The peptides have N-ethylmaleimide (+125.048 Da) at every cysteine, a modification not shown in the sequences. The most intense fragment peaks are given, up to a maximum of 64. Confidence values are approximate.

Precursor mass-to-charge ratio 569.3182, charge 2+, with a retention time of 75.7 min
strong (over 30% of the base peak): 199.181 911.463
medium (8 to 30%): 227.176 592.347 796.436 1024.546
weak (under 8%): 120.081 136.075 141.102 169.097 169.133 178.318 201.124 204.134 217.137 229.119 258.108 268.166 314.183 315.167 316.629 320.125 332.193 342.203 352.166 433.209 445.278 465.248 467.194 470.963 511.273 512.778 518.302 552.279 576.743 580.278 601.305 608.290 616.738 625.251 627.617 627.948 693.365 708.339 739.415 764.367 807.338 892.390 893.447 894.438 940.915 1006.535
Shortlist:
- ILDGFFLQGK, 99%
PTMs: none
Formula: C55H84N12O14
Error: -1.0 ppm
Intensity explained: 83%
Bonds covered: 8 of 9
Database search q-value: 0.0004
Precursor neutral mass: 1136.622 Da
Interpreted peaks:
  120.081 imm. F
  199.181 a2
  201.124 int(LD-CO)
  204.134 y2
  227.176 b2
  229.119 int(LD)
  314.183 y3-H2O
  315.167 y3-NH3
  320.125 int(DGF)
  332.193 y3
  342.203 b3
  352.166 int(GFF)
  433.209 int(LDGF)
  445.278 y4
  465.248 int(GFFL)
  467.194 int(DGFF)
  512.778 y9++
  592.347 y5
  693.365 b6
  739.415 y6
  796.436 y7
  893.447 y8-H2O
  894.438 y8-NH3
  911.463 y8
  1006.535 y9-H2O
  1024.546 y9

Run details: The study covers Yarrowia lipolytica and Rhodotorula toruloides. The sample: strain: IFO0880; material: cells; method: label-free data-dependent acquisition, Orbitrap Fusion Lumos. Protein cleavage by trypsin. Fragmentation was done with HCD.